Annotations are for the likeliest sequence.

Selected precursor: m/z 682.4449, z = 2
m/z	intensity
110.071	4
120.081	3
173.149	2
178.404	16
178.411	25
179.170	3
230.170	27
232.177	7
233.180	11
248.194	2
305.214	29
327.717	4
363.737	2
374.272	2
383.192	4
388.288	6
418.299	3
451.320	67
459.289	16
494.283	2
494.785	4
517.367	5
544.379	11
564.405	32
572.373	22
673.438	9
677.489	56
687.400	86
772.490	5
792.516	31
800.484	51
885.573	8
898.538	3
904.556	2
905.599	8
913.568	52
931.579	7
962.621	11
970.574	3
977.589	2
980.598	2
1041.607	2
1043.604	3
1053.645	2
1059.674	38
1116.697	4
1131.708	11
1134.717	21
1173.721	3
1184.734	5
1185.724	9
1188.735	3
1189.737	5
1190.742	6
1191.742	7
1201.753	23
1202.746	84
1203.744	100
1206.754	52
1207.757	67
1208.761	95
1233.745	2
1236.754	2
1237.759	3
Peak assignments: y1 +K[+304.2071] = 451.320; y2 +L = 564.405; y3 +L = 677.489; y4 +D = 792.516; y5 +L = 905.599; y6 +G = 962.621; b2 +[+304.2071]-PG = 459.289; b3 +L = 572.373; b4 +D = 687.400; b5 +L = 800.484; b6 +L = 913.568; a1 = 374.272; a3 = 544.379; a5 = 772.490; a6 = 885.573; p-18^2 = 673.438; intact tag = 305.214
Sequence: [+304.2071]-PGLDLLK[+304.2071], 98%
Modifications: a TMTpro tag on the N-terminus and a TMTpro tag on K7; Formula: C51[13C]14H112N10[15N]4O16; Calculated monoisotopic mass: 1362.8732 Da; Cleavages seen: 6 of 6; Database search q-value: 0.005; Neutral mass: 1362.875 Da

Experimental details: The origin of the sample is Homo sapiens. Experimental condition: strain: HCT116; material: cell lysate; extract: soluble fraction after 48-58 °C heat gradient; multiplexed treatments: water control, O-acetyl-ADP-ribose, ADP-ribose, nicotinamide, NAD, AMP (1 mM each). The peptides result from digestion with trypsin. Mass spectrometer Orbitrap Fusion Lumos, fragmentation HCD.